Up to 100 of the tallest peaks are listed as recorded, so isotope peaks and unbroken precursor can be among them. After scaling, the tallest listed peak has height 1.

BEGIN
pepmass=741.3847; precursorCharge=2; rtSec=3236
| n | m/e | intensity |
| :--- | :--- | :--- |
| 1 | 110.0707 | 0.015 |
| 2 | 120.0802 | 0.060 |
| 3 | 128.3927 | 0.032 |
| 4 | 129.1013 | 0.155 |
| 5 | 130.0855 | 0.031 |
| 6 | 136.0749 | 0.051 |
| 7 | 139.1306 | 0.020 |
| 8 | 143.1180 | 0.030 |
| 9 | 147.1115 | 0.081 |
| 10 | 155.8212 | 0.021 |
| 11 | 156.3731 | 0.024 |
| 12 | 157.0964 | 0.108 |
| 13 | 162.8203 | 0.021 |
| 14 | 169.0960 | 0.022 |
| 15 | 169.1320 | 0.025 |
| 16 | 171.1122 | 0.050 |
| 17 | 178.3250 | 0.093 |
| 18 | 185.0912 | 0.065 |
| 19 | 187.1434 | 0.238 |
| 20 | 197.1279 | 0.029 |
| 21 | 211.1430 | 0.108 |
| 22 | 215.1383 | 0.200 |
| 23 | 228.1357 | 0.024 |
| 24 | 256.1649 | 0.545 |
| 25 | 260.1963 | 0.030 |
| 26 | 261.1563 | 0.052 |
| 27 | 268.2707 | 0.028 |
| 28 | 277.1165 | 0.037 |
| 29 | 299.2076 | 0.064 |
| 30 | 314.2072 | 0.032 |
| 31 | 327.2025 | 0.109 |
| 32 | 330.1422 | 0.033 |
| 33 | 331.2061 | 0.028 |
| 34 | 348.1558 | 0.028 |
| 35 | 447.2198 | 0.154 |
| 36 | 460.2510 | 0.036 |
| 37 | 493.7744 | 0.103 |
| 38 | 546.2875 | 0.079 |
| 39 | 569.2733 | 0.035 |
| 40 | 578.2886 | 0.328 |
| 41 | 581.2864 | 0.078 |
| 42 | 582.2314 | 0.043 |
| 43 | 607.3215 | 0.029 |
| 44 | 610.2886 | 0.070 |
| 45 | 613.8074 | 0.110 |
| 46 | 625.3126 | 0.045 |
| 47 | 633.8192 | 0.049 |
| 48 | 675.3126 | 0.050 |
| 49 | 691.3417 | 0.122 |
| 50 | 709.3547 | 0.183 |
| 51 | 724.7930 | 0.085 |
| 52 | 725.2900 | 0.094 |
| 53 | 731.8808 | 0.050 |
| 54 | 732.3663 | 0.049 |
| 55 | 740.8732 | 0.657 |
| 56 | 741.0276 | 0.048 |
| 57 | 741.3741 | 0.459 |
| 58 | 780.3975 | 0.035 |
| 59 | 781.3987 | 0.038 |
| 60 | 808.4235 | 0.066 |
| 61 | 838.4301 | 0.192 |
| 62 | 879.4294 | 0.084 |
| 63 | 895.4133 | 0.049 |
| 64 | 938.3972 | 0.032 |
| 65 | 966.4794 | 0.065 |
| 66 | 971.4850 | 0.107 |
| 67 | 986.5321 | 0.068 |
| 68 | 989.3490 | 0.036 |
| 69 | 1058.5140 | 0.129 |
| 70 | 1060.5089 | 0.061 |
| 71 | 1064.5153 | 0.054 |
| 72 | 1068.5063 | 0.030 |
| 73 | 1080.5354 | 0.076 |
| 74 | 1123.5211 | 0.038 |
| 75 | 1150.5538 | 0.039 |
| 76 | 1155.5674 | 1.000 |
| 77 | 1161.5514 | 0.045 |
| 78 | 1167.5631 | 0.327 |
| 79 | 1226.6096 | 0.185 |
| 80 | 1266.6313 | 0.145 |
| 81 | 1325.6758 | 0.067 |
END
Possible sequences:
1. GVVAPSYVYVADNK, firm
Modified residues: none
Calculated monoisotopic mass: 1480.7562 Da
Precursor error: -0.9 ppm
Explained intensity: 48%
Residues the ladder does not order: G1-V2, A11-D12
Annotation: [(129.1013, "a2"), (130.0855, "y1-NH3"), (136.0749, "imm. Y"), (143.1180, "int(VA-CO)"), (147.1115, "y1"), (157.0964, "b2"), (169.0960, "int(AP)"), (171.1122, "int(VA)"), (185.0912, "int(PS)"), (256.1649, "b3"), (261.1563, "y2"), (299.2076, "a4"), (327.2025, "b4"), (330.1422, "int(PSY-H2O)"), (348.1558, "int(PSY)"), (447.2198, "y4"), (546.2875, "y5"), (578.2886, "y10++"), (610.2886, "int(PSYVY)"), (613.8074, "y11++"), (691.3417, "y6-H2O"), (709.3547, "y6"), (808.4235, "y7"), (971.4850, "y8"), (1058.5140, "y9"), (1155.5674, "y10"), (1226.6096, "y11"), (1325.6758, "y12")]

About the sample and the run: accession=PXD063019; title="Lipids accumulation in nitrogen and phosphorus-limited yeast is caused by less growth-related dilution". Species listed for the study: Yarrowia lipolytica and Rhodotorula toruloides. Experimental condition: strain: IFO0880; material: cells; method: label-free data-dependent acquisition, Orbitrap Fusion Lumos. Digest: trypsin. Fragmentation by HCD.